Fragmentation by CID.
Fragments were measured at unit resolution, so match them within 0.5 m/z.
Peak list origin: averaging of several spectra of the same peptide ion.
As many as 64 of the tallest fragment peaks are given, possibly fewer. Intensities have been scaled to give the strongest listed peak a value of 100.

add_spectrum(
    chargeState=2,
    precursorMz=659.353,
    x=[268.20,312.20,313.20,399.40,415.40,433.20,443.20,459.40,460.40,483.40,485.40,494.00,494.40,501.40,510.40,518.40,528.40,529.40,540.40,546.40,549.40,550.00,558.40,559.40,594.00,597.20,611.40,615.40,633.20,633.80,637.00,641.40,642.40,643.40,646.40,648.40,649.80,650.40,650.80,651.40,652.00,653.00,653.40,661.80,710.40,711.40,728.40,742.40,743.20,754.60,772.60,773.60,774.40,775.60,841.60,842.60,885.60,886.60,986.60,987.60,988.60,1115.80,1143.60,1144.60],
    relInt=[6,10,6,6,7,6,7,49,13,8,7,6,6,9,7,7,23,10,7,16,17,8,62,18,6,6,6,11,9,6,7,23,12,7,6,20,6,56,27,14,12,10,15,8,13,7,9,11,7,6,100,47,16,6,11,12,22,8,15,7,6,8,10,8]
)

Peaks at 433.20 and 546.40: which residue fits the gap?
The interval measures 113.20 and matches leucine or isoleucine (L/I), residue mass 113.08.

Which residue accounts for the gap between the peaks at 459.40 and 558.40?
The gap equals 99.00 and corresponds to valine (V), which has a residue mass of 99.07.

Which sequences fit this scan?
1. AMETLITVFHR | near certain, 99%

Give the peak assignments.
- 312.20: y2
- 415.40: b4-H2O
- 433.20: b4
- 459.40: y3
- 460.40: y3 isotope
- 494.00: y8 2+
- 518.40: a5
- 528.40: b5-H2O
- 529.40: b5-H2O isotope
- 540.40: y4-H2O
- 546.40: b5
- 558.40: y4
- 559.40: y4 isotope
- 641.40: b6-H2O or y5-H2O
- 650.40: prec-H2O 2+
- 742.40: b7-H2O
- 754.60: y6-H2O
- 772.60: y6
- 773.60: y6 isotope
- 841.60: b8-H2O
- 885.60: y7
- 886.60: y7 isotope
- 986.60: y8
- 987.60: y8 isotope
- 1115.80: y9
- 1143.60: b10
- 1144.60: b10 isotope

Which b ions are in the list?
b4, b5 and b10.

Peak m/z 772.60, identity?
The m/z 772.60 peak is y6, meaning the last 6 residues (ITVFHR), charge 1+.

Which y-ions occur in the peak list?
y2, y3, y4, y6, y7, y8 and y9.